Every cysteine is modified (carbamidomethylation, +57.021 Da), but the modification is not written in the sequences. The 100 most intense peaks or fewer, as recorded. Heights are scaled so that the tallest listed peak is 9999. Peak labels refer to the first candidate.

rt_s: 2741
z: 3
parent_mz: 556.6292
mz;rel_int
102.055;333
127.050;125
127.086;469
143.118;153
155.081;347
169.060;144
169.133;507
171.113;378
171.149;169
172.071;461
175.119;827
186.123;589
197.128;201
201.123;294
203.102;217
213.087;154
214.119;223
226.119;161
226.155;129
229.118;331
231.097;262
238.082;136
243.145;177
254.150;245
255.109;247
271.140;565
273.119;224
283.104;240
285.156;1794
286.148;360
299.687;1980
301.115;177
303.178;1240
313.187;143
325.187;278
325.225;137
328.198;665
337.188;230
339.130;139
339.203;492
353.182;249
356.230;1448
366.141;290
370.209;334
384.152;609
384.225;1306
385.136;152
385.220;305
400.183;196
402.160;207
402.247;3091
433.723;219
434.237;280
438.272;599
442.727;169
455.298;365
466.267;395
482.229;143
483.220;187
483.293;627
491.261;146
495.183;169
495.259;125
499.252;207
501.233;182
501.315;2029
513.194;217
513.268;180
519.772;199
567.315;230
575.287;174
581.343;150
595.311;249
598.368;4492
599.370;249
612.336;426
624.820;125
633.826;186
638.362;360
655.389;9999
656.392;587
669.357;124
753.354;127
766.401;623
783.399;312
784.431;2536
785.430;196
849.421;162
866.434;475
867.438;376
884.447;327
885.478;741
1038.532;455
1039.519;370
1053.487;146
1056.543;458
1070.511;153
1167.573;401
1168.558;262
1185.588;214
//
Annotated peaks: y1 +R = 175.119, y2 +Q = 303.178, y3 +V = 402.247, y4 +V = 501.315, y5 +P = 598.368, y5++ = 299.687, y6 +G = 655.389, y6++ = 328.198, y7 +E = 784.431, y8 +T = 885.478, y10 +GN = 1056.543, y11 +E = 1185.588, b2 +LG = 171.113, b3 +N = 285.156, b4 +V = 384.225, b5 +V = 483.293, b6 +E = 612.336, b7 +G = 669.357, b8 +N = 783.399, b9 +T = 884.447, b11 +EG = 1070.511, b12 +P = 1167.573, y2-NH3 = 286.148, y3-NH3 = 385.220, y5-NH3 = 581.343, y6-NH3 = 638.362, y8-H2O++ = 434.237, y9-H2O++ = 491.261, y10-H2O = 1038.532, y10-NH3 = 1039.519, y10-H2O++ = 519.772, y11-NH3 = 1168.558, y12-H2O++ = 633.826, b5-NH3 = 466.267, b6-NH3 = 595.311, b9-H2O = 866.434, b11-NH3 = 1053.487, a2 = 143.118, a4 = 356.230, a5 = 455.298, internal GP-CO = 127.086, internal GP = 155.081, internal PV-CO = 169.133, internal GN = 172.071, internal NV-CO = 186.123, internal PV = 197.128, internal VE-CO = 201.123, internal TE-CO = 203.102, internal TE-H2O = 213.087, internal NV = 214.119, internal VE = 229.118, internal TE = 231.097, internal GPV = 254.150, internal GNT-H2O = 255.109, internal GNV = 271.140, internal GNT = 273.119, internal EGN-H2O = 283.104, internal EGN = 301.115, internal NVV = 313.187, internal GNVV = 370.209, internal VEGN = 400.183, internal EGNT = 402.160, immonium E = 102.055, y5 isotope = 599.370, y6 isotope = 656.392, y7 isotope = 785.430, b9-H2O isotope = 867.438
Rank 1: LGNVVEGNTEGPVVQR (prob. 99%)
Mods: none; Elemental formula: C70H118N22O25; Explained intensity: 87%; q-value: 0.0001; Neutral mass: 1666.866 Da

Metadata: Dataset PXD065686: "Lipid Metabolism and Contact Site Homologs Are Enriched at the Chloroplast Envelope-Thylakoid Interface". Organism(s): Lathyrus oleraceus. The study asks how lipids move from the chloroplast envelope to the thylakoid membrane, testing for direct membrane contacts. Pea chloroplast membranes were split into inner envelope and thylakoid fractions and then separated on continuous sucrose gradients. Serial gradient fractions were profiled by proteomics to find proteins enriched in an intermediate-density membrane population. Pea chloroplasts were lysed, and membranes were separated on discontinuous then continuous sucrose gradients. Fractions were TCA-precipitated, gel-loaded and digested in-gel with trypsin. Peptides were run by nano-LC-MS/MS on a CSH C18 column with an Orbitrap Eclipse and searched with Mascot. The sample was digested using trypsin. The mass spectrometer was Orbitrap Eclipse.